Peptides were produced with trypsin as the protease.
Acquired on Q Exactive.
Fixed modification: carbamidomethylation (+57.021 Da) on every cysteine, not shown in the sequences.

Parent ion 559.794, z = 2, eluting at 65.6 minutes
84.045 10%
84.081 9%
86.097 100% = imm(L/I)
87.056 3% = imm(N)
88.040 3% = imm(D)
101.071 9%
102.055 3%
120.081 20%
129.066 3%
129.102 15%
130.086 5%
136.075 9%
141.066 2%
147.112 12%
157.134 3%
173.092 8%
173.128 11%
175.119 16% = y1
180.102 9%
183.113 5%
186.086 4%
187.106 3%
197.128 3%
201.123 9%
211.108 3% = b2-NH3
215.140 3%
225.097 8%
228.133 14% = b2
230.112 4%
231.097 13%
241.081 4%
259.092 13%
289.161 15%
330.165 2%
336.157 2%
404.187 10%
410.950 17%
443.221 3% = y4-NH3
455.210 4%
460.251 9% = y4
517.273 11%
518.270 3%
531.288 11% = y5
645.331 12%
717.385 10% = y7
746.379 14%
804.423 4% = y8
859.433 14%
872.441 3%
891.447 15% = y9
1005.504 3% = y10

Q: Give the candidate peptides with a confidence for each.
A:
* INSSSVAGLDR [99%]

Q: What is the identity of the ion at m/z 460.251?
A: Peak m/z 460.251 -> y4: the last 4 residues (GLDR), charge 1+.

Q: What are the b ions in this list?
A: b2.

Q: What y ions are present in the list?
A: y1, y4, y5, y7, y8, y9 and y10.

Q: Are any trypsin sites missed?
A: None were missed.